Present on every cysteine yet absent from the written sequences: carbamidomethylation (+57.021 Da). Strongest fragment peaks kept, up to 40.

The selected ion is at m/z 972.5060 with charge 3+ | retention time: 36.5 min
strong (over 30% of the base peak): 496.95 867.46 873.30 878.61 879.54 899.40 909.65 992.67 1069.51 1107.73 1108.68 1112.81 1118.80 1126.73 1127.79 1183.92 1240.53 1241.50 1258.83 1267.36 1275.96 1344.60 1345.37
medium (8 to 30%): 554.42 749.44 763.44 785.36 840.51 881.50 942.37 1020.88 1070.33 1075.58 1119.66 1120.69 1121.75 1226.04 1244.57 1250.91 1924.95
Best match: VVEIVGAPPTIDVGSTTMGVNVDQEFIK - 0.45
Assigned peaks:
496.95: y8²⁺
785.36: y14²⁺
878.61: y7
879.54: y7 M+1
992.67: y8
1069.51: b22²⁺
1126.73: b23²⁺

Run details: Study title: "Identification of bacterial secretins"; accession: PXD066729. The study identifies the proteins forming slime-secreting nozzle structures in gliding myxobacteria and cyanobacteria. Nozzle-enriched fractions from cell envelopes of Myxococcus xanthus and several filamentous cyanobacteria were purified by density gradients and analysed by mass spectrometry to identify PilQ/GspD family secretins. The sample: organism: Myxococcus xanthus; strain: DK1622; material: cell envelope. The protein sample was treated with trypsin for digestion. Fragmentation by CID; spectra measured on LTQ Orbitrap Elite. Low-resolution MS/MS; allow 0.5 m/z on fragment masses.